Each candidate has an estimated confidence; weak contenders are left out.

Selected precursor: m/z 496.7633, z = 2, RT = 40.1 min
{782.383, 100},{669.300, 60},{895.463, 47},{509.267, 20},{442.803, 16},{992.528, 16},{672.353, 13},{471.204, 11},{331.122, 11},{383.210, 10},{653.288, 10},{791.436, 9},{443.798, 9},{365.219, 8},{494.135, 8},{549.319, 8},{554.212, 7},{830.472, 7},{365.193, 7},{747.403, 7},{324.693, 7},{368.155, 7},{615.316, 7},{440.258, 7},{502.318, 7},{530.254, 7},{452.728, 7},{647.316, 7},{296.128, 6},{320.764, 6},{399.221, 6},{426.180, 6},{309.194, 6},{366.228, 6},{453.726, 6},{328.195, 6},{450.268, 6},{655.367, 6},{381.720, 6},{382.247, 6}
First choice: PILC[Carbamidomethyl]GSAFK
Confidence: 99%
Modified residues: carbamidomethylation on C4
Formula: C45H73N11O12S
Calculated mass: 991.5161 Da
Share of listed intensity explained: 46%
Bond coverage: 5 of 8
Source protein: Elongation factor G (fusA, B8H414)
Location: 256-264
Taxon: Caulobacter vibrioides
Measured neutral mass: 991.512 Da
Labelled peaks:
{782.383, 100} = y7,{669.300, 60} = y6,{895.463, 47} = y8,{509.267, 20} = y5,{442.803, 16} = ?,{992.528, 16} = ?,{672.353, 13} = ?,{471.204, 11} = ?,{331.122, 11} = ?,{383.210, 10} = ?,{653.288, 10} = ?,{791.436, 9} = ?,{443.798, 9} = ?,{365.219, 8} = y3,{494.135, 8} = ?,{549.319, 8} = ?,{554.212, 7} = ?,{830.472, 7} = ?,{365.193, 7} = ?,{747.403, 7} = ?,{324.693, 7} = ?,{368.155, 7} = ?,{615.316, 7} = ?,{440.258, 7} = ?,{502.318, 7} = ?,{530.254, 7} = ?,{452.728, 7} = ?,{647.316, 7} = ?,{296.128, 6} = ?,{320.764, 6} = ?,{399.221, 6} = ?,{426.180, 6} = ?,{309.194, 6} = ?,{366.228, 6} = ?,{453.726, 6} = ?,{328.195, 6} = ?,{450.268, 6} = ?,{655.367, 6} = ?,{381.720, 6} = ?,{382.247, 6} = ?

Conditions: Organism(s): Caulobacter vibrioides NA1000. The sample: strain: NA1000; material: whole cells. Peptides were produced with trypsin as the protease. Acquisition instrument: timsTOF Pro.